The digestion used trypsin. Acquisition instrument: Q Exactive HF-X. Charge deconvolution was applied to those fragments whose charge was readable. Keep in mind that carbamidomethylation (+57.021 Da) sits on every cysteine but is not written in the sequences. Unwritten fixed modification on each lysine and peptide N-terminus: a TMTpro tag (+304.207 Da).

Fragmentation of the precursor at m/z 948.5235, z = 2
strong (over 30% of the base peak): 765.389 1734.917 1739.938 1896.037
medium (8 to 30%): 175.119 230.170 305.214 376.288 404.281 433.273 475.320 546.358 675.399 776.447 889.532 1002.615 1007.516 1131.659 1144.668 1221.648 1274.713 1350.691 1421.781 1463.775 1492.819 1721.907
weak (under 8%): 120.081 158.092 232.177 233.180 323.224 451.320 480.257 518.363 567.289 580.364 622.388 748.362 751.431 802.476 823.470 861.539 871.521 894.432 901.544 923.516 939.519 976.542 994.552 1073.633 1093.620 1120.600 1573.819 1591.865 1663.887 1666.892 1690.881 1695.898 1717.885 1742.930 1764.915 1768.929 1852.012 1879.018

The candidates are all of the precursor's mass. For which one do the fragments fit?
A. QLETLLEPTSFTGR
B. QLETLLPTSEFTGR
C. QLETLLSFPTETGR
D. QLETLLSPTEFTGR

Selected: A, QLETLLEPTSFTGR.

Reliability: 99%
What each peak is:
- 120.081: imm F
- 158.092: y_1-17
- 175.119: y_1
- 305.214: cleaved tag
- 433.273: b_1
- 480.257: y_4
- 518.363: a_2
- 546.358: b_2
- 567.289: y_5
- 675.399: b_3
- 748.362: y_7-17
- 765.389: y_7
- 776.447: b_4
- 861.539: a_5
- 871.521: b_5-18
- 889.532: b_5
- 894.432: y_8
- 939.519: prec-18^2
- 1002.615: b_6
- 1007.516: y_9
- 1120.600: y_10
- 1131.659: b_7
- 1221.648: y_11
- 1350.691: y_12
- 1463.775: y_13
- 1896.037: prec